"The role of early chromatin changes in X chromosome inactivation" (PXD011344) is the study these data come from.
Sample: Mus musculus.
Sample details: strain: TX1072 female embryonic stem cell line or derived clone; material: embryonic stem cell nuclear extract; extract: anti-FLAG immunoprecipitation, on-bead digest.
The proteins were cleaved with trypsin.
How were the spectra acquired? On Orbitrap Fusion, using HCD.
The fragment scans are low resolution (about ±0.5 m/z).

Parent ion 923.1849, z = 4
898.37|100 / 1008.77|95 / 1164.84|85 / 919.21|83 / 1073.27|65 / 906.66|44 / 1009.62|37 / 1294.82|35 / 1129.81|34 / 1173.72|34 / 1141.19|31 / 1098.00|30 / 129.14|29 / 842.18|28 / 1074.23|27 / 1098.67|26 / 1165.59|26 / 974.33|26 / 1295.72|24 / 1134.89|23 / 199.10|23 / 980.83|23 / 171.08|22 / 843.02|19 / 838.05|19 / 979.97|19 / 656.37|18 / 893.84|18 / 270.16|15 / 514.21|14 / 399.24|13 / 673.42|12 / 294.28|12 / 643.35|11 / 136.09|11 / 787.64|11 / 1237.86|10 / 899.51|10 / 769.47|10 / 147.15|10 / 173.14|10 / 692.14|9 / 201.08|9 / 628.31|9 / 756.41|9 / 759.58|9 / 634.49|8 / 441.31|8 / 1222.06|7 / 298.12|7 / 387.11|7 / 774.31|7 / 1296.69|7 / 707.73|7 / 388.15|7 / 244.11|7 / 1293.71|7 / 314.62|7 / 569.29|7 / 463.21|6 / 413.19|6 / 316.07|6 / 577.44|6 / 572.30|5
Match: TPAEDEMSLKNESLEGFEGNEDLQKELSQFFK
Confidence: 99%
Modifications: none
Calculated mass: 3688.7091 Da
Error: +0.4 ppm
Cleavages seen: 24 of 31
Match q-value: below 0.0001
Organism: Mus musculus
Fragment assignments:
m/z 129.14: y1-H2O
m/z 147.15: y1
m/z 171.08: a2
m/z 199.10: b2
m/z 270.16: b3
m/z 294.28: y2
m/z 399.24: b4
m/z 441.31: y3
m/z 514.21: b5
m/z 569.29: y4
m/z 634.49: y10++
m/z 643.35: b6
m/z 656.37: y5
m/z 673.42: b12++
m/z 692.14: y11++
m/z 756.41: y12++ or b7-H2O
m/z 769.47: y6
m/z 774.31: b7
m/z 838.05: b15++
m/z 842.18: y14++
m/z 898.37: y7
m/z 899.51: y7 iso1
m/z 974.33: b9
m/z 979.97: y16++
m/z 1008.77: y17++
m/z 1073.27: y18++
m/z 1098.00: y28+++
m/z 1129.81: y19++
m/z 1141.19: y29+++
m/z 1164.84: y30+++
m/z 1237.86: y21++
m/z 1294.82: y22++